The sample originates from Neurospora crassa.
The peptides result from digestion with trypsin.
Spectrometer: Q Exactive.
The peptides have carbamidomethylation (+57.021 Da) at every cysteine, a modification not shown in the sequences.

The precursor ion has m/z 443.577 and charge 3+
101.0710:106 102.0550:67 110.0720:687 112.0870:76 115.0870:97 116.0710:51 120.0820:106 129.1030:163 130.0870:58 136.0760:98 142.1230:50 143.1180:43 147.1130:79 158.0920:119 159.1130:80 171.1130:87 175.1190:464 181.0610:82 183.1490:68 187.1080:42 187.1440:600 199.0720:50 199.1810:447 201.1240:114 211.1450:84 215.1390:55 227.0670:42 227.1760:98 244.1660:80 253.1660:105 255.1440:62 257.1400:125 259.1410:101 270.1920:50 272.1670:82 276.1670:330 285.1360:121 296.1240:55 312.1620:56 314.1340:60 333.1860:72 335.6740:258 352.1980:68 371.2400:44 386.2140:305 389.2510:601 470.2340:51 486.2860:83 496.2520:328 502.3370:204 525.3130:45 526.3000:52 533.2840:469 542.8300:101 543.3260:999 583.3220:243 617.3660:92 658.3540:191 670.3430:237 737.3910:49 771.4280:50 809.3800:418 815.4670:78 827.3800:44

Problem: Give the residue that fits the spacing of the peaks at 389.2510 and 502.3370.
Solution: The spacing of 113.0860 matches leucine or isoleucine (L/I), whose residue mass is 113.0841.

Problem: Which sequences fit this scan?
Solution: EDIRPTDILTR
Probability: 99%
Alternative assignments: -

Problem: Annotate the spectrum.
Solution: 102.06 is a(1); 112.09 is immonium R-NH3; 158.09 is y(1)-NH3; 175.12 is y(1); 227.07 is b(2)-H2O; 259.14 is y(2)-NH3; 276.17 is y(2); 296.12 is internal PTD-H2O; 314.13 is internal PTD; 371.24 is y(3)-H2O; 389.25 is y(3); 470.23 is internal RPTD; 486.29 is y(8)^2; 496.25 is b(4)-H2O; 502.34 is y(4); 542.83 is y(9)^2; 617.37 is y(5); 809.38 is b(7)-H2O; 815.47 is y(7); 827.38 is b(7)